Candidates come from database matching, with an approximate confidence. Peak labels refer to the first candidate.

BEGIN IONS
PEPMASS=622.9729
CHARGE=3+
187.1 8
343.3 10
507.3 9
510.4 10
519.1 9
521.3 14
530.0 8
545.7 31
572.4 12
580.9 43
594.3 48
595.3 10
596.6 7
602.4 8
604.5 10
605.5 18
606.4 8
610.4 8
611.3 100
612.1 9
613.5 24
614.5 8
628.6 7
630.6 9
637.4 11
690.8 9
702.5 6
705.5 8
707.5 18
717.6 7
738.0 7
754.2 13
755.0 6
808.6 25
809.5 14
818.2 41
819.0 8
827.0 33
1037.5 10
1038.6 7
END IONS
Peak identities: 507.3 [y5] | 594.3 [y6 +S] | 707.5 [y7 +L] | 808.6 [y8 +T] | 1037.5 [y10 +ND] | 519.1 [y10 2+] | 690.8 [y13 2+ +NTQ] | 827.0 [y16 2+ +QGS] | 343.3 [b3 +TIQ] | 702.5 [b7] | 580.9 [b11 2+] | 637.4 [b12 2+ +L] | 510.4 [y10-H2O 2+] | 818.2 [y16-H2O 2+] | 521.3 [b10-H2O 2+] | 628.6 [b12-H2O 2+] | 187.1 [a2] | 595.3 [y6 isotope] | 809.5 [y8 isotope] | 1038.6 [y10 isotope]
Top hit: TIQGSNTQNDTLSTTSAK, 0.99
Modifications: none
Chemical formula: C74H127N23O33
Theoretical neutral mass: 1865.8967 Da
Precursor error: +0.1 ppm
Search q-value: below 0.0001
Order taken from the database: T1-I2, G4-S5, N6-T7, N9-D10, T14-K18

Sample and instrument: Organisms in this study: Bathymodiolus thermophilus and Bathymodiolus azoricus. Conditions of this sample: material: gill tissue. Cleaved with trypsin. Fragment tolerance: 0.5 m/z.